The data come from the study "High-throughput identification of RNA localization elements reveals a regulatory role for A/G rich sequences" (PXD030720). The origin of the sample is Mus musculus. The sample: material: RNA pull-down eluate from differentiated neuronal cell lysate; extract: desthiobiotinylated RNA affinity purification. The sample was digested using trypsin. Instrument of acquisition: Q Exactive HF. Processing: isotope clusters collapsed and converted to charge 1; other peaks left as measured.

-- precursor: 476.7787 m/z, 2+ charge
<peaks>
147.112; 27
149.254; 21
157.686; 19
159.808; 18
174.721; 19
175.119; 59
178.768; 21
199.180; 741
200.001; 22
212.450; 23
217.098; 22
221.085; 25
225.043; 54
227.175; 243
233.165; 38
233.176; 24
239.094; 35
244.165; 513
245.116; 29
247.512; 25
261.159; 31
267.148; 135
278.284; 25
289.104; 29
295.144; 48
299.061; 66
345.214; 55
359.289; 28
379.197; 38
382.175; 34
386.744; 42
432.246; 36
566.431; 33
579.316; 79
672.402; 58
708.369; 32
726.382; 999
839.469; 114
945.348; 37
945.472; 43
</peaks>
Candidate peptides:
1. ILFFSTPK, probability 99%
Mods: none
Error: -0.1 ppm
Explained intensity: 79%
Bonds covered: 7 of 7
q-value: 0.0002
Protein match: 26S proteasome non-ATPase regulatory subunit 8 (Psmd8, Q9CX56)
Observed mass: 951.543 Da
Order taken from the database: none
Peak annotations:
m/z 147.112: y1
m/z 244.165: y2
m/z 345.214: y3
m/z 432.246: y4
m/z 579.316: y5
m/z 726.382: y6
m/z 839.469: y7
m/z 227.175: b2
m/z 708.369: y6-H2O
m/z 199.180: a2
m/z 233.165: internal LF-CO
m/z 261.159: internal LF
m/z 267.148: internal FF-CO
m/z 295.144: internal FF
m/z 382.175: internal FFS